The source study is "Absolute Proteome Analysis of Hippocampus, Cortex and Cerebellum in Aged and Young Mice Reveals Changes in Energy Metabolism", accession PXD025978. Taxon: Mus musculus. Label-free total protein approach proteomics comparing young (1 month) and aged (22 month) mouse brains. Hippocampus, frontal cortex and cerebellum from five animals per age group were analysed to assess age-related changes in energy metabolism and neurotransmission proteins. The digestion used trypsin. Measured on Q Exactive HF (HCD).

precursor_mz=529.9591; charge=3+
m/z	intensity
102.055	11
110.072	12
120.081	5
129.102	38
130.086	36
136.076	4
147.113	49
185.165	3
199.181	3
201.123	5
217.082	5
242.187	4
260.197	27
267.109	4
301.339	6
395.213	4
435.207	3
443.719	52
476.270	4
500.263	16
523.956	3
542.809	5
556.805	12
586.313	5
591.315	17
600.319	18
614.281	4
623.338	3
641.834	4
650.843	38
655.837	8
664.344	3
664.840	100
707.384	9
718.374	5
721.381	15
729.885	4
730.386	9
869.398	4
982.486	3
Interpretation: ARRQQMDLISELK
Estimated probability: 0.99
Not ruled out: none close
Modifications: none
Backbone bonds with an ion: 6 of 12
Species: Mus musculus
Precursor neutral mass: 1586.855 Da
Residues whose order the peaks leave open: A1-D7
Annotated peaks: y1 +K 147.113, y2 +L 260.197, y4 +SE 476.270, b7++ 443.719, b8++ +L 500.263, b9++ +I 556.805, b10++ +S 600.319, b11++ +E 664.840, b12++ +L 721.381, y1-H2O 129.102, y1-NH3 130.086, y2-H2O 242.187, b5-NH3 623.338, b7-NH3 869.398, b7-NH3++ 435.207, b8-NH3 982.486, b10-H2O++ 591.315, b11-H2O++ 655.837, p-H2O+++ 523.956, int(IS) 201.123, int(SE) 217.082, imm E 102.055